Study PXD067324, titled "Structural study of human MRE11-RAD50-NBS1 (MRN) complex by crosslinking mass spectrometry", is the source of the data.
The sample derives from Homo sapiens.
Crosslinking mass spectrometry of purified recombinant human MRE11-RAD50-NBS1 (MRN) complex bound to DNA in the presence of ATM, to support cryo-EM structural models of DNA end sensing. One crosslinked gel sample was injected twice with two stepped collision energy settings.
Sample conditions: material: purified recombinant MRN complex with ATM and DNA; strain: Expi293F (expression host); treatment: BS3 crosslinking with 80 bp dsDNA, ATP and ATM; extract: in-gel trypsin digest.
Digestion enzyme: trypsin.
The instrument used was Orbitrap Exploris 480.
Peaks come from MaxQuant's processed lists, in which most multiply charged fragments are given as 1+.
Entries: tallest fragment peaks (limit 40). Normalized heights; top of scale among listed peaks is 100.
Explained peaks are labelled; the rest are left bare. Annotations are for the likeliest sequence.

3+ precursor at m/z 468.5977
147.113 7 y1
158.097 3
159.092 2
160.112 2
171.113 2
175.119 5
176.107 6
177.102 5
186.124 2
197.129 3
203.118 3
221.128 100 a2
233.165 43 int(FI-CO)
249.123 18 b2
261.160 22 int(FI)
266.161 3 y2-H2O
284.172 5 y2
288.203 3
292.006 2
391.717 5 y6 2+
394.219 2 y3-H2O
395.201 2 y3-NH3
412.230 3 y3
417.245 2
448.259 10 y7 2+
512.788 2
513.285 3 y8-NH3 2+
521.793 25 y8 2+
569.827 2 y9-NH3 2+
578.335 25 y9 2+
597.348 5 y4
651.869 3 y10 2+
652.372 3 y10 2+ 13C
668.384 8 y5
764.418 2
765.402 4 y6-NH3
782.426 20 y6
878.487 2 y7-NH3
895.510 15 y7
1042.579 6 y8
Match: TFIFLNAK(+57.02)QHK (prob. 0.90)
PTMs: carbamidomethylation on K8 | Error: -0.6 ppm | Bonds covered: 10 of 10 | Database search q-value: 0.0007 | Organism: Homo sapiens | Observed mass: 1402.771 Da